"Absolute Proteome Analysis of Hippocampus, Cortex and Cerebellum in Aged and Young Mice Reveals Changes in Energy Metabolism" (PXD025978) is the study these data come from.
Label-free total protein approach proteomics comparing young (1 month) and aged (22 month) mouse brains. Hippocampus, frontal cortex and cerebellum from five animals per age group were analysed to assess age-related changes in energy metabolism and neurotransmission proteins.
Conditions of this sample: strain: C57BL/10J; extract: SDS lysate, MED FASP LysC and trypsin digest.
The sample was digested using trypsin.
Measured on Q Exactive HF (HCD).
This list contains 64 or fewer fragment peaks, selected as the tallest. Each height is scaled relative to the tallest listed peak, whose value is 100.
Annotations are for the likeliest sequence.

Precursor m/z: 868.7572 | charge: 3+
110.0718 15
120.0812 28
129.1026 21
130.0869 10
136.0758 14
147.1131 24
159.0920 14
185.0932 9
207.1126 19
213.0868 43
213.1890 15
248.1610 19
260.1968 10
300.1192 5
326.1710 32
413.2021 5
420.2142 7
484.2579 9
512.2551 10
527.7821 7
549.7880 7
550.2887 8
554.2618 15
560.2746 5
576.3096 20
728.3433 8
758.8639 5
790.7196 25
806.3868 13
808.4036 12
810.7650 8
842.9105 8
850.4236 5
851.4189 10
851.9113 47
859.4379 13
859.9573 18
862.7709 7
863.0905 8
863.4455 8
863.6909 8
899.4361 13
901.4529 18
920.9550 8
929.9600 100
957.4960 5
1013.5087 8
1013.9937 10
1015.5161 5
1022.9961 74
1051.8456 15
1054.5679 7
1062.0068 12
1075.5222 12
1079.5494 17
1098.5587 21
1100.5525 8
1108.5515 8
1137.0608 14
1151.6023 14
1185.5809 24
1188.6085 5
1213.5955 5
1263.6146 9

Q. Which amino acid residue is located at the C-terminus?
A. It is lysine (K).

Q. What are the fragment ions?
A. y1 147.1131 | y2 248.1610 | y4 420.2142 | y10 1098.5587 | y10++ 549.7880 | y11 1213.5955 | y14++ 758.8639 | y15++ 808.4036 | y16++ 851.9113 | y17++ 901.4529 | y18++ 929.9600 | y19++ 1022.9961 | y20++ 1079.5494 | y21++ 1137.0608 | y22++ 1185.5809 | y22+++ 790.7196 | b5 560.2746 | y1-H2O 129.1026 | y1-NH3 130.0869 | y16-H2O++ 842.9105 | y18-H2O++ 920.9550 | y19-H2O++ 1013.9937 | b6-H2O 728.3433 | a2 207.1126 | precursor-NH3+++ 863.0905 | int. SP 185.0932 | int. PD 213.0868 | int. SPD 300.1192 | int. PDL 326.1710 | int. SPDL 413.2021 | int. PDLW 512.2551 | immonium H 110.0718 | immonium F 120.0812 | immonium W 159.0920 | y10++ isotope 550.2887

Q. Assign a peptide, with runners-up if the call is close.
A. FSPDLWGVSVCTVDGQRHSIGDTK (prob. 99%)